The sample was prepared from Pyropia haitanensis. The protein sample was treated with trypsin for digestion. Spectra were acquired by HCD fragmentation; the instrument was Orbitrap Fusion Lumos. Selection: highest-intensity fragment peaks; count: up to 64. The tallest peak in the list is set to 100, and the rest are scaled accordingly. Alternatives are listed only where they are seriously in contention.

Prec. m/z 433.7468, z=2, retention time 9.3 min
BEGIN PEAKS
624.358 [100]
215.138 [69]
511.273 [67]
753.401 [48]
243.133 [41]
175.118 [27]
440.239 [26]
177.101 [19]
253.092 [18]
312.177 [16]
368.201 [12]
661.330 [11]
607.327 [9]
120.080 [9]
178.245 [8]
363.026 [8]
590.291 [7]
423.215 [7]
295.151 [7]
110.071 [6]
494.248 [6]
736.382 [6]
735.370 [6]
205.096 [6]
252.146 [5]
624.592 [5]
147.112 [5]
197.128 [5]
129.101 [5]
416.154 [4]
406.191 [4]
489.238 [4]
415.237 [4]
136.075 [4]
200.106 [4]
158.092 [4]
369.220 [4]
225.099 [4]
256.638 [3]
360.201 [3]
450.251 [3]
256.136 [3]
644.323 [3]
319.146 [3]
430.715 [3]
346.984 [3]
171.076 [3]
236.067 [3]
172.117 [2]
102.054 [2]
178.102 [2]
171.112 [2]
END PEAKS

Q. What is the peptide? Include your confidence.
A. LELAQHR
Assignment confidence: 99%

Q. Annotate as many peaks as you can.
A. 624.36 y5, 215.14 a2, 511.27 y4, 753.40 y6, 243.13 b2, 175.12 y1, 440.24 y3, 312.18 y2, 368.20 y6-H2O^2, 607.33 y5-NH3, 423.22 y3-NH3, 295.15 y2-NH3, 110.07 imm. H, 494.25 y4-NH3, 736.38 y6-NH3, 158.09 y1-NH3, 256.14 y4^2, 102.05 imm. E

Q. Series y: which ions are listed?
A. y1, y2, y3, y4, y5 and y6.